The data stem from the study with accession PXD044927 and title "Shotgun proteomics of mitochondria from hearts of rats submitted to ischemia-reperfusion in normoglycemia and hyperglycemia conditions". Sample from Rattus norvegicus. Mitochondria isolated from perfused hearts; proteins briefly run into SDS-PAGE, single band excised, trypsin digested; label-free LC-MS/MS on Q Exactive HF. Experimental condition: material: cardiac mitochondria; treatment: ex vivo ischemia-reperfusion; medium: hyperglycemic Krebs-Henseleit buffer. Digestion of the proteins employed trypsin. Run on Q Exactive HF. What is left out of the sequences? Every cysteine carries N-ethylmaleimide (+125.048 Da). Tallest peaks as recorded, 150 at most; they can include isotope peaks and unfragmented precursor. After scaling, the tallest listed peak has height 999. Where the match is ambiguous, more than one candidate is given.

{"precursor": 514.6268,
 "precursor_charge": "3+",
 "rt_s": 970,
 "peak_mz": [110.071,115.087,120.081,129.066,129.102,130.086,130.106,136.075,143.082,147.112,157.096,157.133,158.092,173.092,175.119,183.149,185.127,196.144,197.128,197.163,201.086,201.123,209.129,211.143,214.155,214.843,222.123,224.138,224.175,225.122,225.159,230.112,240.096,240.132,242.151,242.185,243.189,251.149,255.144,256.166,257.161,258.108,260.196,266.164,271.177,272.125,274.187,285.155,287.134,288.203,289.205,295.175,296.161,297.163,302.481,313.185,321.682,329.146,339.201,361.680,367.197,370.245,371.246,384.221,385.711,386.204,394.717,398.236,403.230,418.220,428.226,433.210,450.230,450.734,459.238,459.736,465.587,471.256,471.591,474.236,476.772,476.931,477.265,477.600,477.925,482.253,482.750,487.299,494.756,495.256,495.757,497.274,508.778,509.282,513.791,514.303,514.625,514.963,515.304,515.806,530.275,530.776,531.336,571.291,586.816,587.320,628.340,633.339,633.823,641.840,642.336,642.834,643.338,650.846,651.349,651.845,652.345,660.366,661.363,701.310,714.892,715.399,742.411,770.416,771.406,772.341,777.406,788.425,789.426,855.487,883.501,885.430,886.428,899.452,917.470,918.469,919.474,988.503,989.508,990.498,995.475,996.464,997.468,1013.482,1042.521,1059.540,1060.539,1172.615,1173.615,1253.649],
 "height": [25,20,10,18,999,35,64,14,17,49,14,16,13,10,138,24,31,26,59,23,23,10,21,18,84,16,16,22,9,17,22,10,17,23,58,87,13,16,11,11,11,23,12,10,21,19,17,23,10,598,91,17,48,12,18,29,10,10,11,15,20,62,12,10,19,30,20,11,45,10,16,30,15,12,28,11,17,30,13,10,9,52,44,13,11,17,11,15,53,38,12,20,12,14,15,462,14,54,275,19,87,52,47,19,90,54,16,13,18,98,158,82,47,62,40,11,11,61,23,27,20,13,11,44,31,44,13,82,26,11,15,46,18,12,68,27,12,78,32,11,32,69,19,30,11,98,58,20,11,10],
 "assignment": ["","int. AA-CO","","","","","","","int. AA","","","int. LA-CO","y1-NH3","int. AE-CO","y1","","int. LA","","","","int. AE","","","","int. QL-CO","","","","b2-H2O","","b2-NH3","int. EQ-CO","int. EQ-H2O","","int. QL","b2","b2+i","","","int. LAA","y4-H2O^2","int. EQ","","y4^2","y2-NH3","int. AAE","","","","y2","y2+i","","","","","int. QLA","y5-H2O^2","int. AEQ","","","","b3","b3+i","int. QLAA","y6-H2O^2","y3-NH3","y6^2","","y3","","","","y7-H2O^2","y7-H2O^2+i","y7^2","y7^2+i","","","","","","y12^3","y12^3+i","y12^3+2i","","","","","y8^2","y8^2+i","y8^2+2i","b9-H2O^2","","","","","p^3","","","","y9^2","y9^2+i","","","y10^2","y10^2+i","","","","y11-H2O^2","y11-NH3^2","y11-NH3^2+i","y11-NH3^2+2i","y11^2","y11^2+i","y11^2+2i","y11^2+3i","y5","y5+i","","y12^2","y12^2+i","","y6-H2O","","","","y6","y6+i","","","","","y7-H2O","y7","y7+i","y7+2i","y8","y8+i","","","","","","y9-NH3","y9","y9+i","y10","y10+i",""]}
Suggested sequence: LKQLAAEQEKDIR - 0.99
Elemental formula: C66H116N20O22; Mass error: +0.8 ppm; Share of listed intensity explained: 51%; Source protein: Electron transfer flavoprotein-ubiquinone oxidoreductase, mitochondrial (Etfdh, Q6UPE1); Position in protein: 86-98; Protein's organism: Rattus norvegicus; Precursor neutral mass: 1540.859 Da; Residues whose order the peaks leave open: none